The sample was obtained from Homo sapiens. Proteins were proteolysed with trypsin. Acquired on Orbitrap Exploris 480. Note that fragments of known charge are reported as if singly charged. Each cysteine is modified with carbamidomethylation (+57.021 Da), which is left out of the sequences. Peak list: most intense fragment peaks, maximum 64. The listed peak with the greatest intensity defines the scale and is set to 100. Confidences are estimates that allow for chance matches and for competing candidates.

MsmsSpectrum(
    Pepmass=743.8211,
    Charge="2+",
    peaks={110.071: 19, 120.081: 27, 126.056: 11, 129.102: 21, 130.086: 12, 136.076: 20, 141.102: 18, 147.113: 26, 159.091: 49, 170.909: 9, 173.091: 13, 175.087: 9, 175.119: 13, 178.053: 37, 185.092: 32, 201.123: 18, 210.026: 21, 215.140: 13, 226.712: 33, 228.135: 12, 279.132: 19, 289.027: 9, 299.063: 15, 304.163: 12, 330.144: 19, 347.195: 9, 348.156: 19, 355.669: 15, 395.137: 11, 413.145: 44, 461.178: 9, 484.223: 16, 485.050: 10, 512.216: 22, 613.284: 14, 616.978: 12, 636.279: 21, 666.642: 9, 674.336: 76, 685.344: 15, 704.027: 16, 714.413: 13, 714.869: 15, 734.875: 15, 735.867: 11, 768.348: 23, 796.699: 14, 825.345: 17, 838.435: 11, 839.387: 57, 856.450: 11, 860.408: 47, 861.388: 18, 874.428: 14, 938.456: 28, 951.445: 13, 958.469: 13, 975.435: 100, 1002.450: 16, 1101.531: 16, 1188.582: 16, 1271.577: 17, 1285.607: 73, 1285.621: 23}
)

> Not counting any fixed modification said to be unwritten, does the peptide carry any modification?
Yes, it bears cyclisation to pyroglutamate on the N-terminus.

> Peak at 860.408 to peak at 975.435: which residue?
The interval measures 115.027 and matches aspartate (D), residue mass 115.027.

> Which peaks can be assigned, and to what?
129.102 y1-H2O; 130.086 y1-NH3; 147.113 y1; 159.091 imm. W; 347.195 y3; 395.137 b3-H2O; 413.145 b3; 484.223 a4; 512.216 b4; 674.336 y6; 860.408 y8; 975.435 y9

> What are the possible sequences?
[Gln->pyro-Glu]-QDWVDGEPTEAEK - 0.99

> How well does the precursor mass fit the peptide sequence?
Theoretical m/z = 743.8203, thus error = +1.1 ppm.

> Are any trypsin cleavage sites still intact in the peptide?
Zero missed sites.

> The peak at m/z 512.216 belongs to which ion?
The peak at m/z 512.216 is the ion b4, which here means the first 4 residues (QDWV), charge 1+.